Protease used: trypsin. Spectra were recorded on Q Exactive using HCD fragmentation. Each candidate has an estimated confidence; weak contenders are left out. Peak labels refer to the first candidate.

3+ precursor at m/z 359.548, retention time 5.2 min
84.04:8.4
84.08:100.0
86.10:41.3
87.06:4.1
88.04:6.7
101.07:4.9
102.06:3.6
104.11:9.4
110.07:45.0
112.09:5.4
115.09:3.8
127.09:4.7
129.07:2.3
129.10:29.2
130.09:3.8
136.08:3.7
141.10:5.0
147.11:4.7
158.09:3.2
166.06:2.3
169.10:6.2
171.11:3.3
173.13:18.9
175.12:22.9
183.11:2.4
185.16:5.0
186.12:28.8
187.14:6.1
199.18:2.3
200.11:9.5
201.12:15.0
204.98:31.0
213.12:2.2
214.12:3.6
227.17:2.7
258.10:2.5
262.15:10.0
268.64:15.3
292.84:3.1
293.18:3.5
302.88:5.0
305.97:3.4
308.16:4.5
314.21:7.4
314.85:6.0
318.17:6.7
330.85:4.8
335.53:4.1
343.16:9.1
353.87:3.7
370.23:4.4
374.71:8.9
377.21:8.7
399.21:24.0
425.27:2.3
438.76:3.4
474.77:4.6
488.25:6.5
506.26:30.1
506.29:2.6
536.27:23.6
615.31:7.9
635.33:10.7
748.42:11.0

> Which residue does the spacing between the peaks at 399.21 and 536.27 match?
The peaks are 137.06 apart, matching histidine (H) with residue mass 137.06.

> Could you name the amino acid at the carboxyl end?
R, that is, arginine.

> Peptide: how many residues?
The peptide has 9 residues.

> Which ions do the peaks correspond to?
175.12 = y1 | 262.15 = y2 | 399.21 = y3 | 200.11 = y3^2+ | 536.27 = y4 | 268.64 = y4^2+ | 635.33 = y5 | 318.17 = y5^2+ | 748.42 = y6 | 374.71 = y6^2+ | 474.77 = y8^2+ | 158.09 = y1-17 | 425.27 = b4-17 | 353.87 = precursor-17^3+ | 314.21 = internal-SLL | 84.08 = immonium K-17 | 86.10 = immonium L/I | 110.07 = immonium H | 112.09 = immonium R-17

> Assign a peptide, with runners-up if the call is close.
KSLLVHHSR
Confidence: 99%

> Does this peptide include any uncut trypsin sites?
1, on the C-terminal side of K1.

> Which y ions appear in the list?
y1, y2, y3, y4, y5, y6 and y8.

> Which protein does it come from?
Large ribosomal subunit protein uL3-like (Rpl3l, E9PWZ3), residues 349 to 357.